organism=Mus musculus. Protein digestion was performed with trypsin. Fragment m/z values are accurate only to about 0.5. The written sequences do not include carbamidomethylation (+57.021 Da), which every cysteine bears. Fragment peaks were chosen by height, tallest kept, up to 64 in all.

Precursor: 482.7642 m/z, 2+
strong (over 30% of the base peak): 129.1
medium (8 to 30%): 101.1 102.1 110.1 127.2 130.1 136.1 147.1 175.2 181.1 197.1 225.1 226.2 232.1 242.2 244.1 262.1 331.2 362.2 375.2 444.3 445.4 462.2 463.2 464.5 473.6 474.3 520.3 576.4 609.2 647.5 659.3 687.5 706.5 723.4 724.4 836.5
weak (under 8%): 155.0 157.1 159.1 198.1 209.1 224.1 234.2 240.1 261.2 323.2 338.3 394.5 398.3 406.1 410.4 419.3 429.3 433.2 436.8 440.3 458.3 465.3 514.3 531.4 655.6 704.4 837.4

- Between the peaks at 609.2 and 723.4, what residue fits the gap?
  The residue matching the gap of 114.2 is asparagine (N), residue mass 114.0.

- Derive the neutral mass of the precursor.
  963.514 Da. Working: subtract the proton mass 1.00728 from the m/z, then multiply by 2.

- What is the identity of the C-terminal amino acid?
  K, lysine.

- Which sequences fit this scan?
  KINFSNNK, probability 99%

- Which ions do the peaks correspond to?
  {"147.1": "y_1", "261.2": "y_2", "375.2": "y_3", "462.2": "y_4", "609.2": "y_5", "723.4": "y_6", "362.2": "y_6(2+)", "836.5": "y_7", "242.2": "b_2", "704.4": "b_6", "129.1": "y_1-H2O", "244.1": "y_2-NH3", "444.3": "y_4-H2O", "224.1": "b_2-H2O", "225.1": "b_2-NH3", "338.3": "b_3-H2O", "101.1": "a_1", "473.6": "prec-H2O(2+)", "724.4": "y_6 isotope", "837.4": "y_7 isotope"}

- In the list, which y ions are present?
  y1, y2, y3, y4, y5, y6 and y7.

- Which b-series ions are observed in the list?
  b2 and b6.

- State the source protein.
  Slit homolog 2 protein (Slit2, Q9R1B9), residues 554 to 561.